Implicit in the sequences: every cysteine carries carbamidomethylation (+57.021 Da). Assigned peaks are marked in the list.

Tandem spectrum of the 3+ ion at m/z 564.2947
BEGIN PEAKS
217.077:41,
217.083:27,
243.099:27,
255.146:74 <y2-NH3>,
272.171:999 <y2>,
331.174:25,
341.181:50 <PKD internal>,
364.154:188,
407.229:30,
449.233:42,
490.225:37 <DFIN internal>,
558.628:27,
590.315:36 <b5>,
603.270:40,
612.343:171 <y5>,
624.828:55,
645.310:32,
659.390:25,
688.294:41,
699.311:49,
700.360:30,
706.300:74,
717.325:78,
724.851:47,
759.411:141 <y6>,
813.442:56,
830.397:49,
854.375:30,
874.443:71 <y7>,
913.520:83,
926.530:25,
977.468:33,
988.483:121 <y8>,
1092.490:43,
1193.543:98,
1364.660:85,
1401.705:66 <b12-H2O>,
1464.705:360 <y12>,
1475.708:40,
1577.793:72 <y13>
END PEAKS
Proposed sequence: LLTDFINDFPKDPR (prob. 99%)
Modifications: none; Elemental formula: C78H119N19O23; Share of listed intensity explained: 61%; Bonds covered: 8 of 13; Protein: Tetratricopeptide TPR_2 repeat protein (Amuc_1240, B2URI0); Location: 435-448; Observed mass: 1689.862 Da; Order taken from the database: T3-F5, P10-D12, P13-R14

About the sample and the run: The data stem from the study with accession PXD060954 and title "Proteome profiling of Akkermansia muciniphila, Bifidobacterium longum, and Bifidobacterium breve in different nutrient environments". Origin (species): Akkermansia muciniphila ATCC BAA-835. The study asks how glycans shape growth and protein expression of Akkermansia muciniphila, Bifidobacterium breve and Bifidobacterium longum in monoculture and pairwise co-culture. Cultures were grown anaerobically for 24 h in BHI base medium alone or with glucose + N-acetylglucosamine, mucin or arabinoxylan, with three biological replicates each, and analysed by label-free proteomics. Recorded for this sample: strain: ATCC BAA-835; treatment: monoculture; medium: BHI base medium; material: cell pellet; time: 24 h. Proteins were proteolysed with trypsin. Instrument of acquisition: timsTOF Pro.